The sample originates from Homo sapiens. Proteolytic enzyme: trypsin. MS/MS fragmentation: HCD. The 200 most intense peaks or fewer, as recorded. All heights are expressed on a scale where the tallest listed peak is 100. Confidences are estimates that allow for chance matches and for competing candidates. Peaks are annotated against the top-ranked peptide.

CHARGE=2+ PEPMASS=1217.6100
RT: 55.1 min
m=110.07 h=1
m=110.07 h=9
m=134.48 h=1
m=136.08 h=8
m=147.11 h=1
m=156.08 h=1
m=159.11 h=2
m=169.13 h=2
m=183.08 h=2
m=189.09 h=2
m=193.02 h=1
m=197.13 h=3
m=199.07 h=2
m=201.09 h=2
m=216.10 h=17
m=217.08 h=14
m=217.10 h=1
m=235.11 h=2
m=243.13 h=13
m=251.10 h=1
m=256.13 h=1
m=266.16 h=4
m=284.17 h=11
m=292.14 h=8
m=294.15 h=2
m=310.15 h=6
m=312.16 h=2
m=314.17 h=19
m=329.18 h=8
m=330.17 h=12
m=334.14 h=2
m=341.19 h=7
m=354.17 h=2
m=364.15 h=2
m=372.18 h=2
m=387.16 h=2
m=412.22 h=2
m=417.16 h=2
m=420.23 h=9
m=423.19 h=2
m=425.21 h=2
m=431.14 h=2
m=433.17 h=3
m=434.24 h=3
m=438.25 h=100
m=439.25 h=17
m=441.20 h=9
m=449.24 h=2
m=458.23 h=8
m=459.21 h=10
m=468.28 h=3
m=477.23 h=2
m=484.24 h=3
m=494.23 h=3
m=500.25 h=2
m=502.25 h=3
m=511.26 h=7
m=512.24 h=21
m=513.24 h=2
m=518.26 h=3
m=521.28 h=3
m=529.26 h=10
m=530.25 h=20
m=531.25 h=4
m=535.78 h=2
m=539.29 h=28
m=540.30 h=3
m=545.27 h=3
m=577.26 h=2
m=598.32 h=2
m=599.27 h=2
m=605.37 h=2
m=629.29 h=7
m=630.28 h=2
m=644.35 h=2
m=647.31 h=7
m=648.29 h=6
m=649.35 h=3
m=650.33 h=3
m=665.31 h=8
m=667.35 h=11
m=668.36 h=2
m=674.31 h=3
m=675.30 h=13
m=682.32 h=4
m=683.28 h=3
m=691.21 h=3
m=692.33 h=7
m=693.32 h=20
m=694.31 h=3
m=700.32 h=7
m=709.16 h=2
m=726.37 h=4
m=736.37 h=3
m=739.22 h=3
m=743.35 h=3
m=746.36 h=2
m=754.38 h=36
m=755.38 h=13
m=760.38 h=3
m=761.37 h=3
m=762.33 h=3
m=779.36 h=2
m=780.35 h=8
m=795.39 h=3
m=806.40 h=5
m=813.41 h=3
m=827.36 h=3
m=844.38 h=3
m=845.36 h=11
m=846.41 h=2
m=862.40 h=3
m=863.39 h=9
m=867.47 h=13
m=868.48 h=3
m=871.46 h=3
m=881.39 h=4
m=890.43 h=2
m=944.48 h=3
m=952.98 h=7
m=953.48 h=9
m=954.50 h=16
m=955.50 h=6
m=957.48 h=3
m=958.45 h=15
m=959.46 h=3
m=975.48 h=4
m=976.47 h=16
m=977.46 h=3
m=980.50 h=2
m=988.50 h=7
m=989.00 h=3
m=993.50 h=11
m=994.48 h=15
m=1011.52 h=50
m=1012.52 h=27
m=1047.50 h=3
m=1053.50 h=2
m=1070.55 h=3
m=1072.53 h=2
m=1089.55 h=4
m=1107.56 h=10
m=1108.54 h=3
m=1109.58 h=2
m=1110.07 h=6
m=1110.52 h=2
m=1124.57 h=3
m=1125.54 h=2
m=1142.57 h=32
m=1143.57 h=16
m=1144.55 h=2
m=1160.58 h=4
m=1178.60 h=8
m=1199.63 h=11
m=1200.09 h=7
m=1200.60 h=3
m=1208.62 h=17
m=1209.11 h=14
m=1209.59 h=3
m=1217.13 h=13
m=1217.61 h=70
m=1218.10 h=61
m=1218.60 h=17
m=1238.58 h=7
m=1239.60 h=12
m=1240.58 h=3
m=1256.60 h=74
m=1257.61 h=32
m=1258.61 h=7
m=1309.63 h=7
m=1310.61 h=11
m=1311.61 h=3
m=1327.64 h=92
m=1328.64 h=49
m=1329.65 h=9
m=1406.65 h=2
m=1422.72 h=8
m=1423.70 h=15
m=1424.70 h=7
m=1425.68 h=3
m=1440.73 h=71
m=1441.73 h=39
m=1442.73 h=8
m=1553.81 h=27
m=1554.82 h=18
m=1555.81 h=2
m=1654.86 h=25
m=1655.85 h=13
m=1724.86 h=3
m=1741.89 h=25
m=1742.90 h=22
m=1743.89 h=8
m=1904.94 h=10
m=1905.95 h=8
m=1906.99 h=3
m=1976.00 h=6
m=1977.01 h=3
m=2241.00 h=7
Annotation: 147.11 (y1); 284.17 (y2); 341.19 (y3); 438.25 (y4); 539.29 (y5); 667.35 (y6); 754.38 (y7); 867.47 (y8); 954.50 (y9); 1011.52 (y10); 1142.57 (y11); 1256.60 (y12); 1327.64 (y13); 1440.73 (y14); 1553.81 (y15); 1654.86 (y16); 1741.89 (y17); 871.46 (y17++); 1904.94 (y18); 952.98 (y18++); 1976.00 (y19); 988.50 (y19++); 1109.58 (y21++); 217.08 (b2); 330.17 (b3); 459.21 (b4); 530.25 (b5); 693.32 (b6); 780.35 (b7); 881.39 (b8); 994.48 (b9); 1107.56 (b10); 1178.60 (b11); 1423.70 (b13); 1144.55 (b22++); 266.16 (y2-H2O); 420.23 (y4-H2O); 521.28 (y5-H2O); 649.35 (y6-H2O); 650.33 (y6-NH3); 736.37 (y7-H2O); 993.50 (y10-H2O); 1124.57 (y11-H2O); 1125.54 (y11-NH3); 1238.58 (y12-H2O); 1239.60 (y12-NH3); 1309.63 (y13-H2O); 1310.61 (y13-NH3); 1422.72 (y14-H2O); 1724.86 (y17-NH3); 944.48 (y18-NH3++); 199.07 (b2-H2O); 312.16 (b3-H2O); 441.20 (b4-H2O); 512.24 (b5-H2O); 675.30 (b6-H2O); 762.33 (b7-H2O); 863.39 (b8-H2O); 976.47 (b9-H2O); 977.46 (b9-NH3); 1089.55 (b10-H2O); 1160.58 (b11-H2O); 1406.65 (b13-NH3); 189.09 (a2); 502.25 (a5); 665.31 (a6); 183.08 (internal EA-H2O); 201.09 (internal EA); 216.10 (internal SQ); 235.11 (internal AY); 243.13 (internal Q(deam)L); 251.10 (internal YS); 256.13 (internal TPG); 292.14 (internal PGH); 314.17 (internal LEA); 329.18 (internal LSQ); 354.17 (internal Q(deam)LE-H2O); 364.15 (internal EAY); 372.18 (internal Q(deam)LE); 477.23 (internal LEAY); 110.07 (immonium H); 136.08 (immonium Y); 217.10 (internal SQ isotope); 439.25 (y4 isotope); 513.24 (b5-H2O isotope); 531.25 (b5 isotope); 540.30 (y5 isotope); 668.36 (y6 isotope); 755.38 (y7 isotope); 868.48 (y8 isotope); 953.48 (y18++ isotope); 955.50 (y9 isotope); 989.00 (y19++ isotope); 1012.52 (y10 isotope); 1143.57 (y11 isotope); 1257.61 (y12 isotope); 1258.61 (y12 2nd isotope); 1311.61 (y13-NH3 isotope); 1328.64 (y13 isotope); 1329.65 (y13 2nd isotope); 1424.70 (b13 isotope); 1441.73 (y14 isotope); 1442.73 (y14 2nd isotope); 1554.82 (y15 isotope); 1742.90 (y17 isotope); 1743.89 (y17 2nd isotope); 1905.95 (y18 isotope); 1977.01 (y19 isotope)
Likeliest peptide: SQ(deam)LEAYSTLLANMGSLSQTPGHK [strong]
Elemental formula: C104H168N28O37S | Calculated monoisotopic mass: 2433.1846 Da | Mass error: +8.6 ppm | Measured neutral mass: 2433.205 Da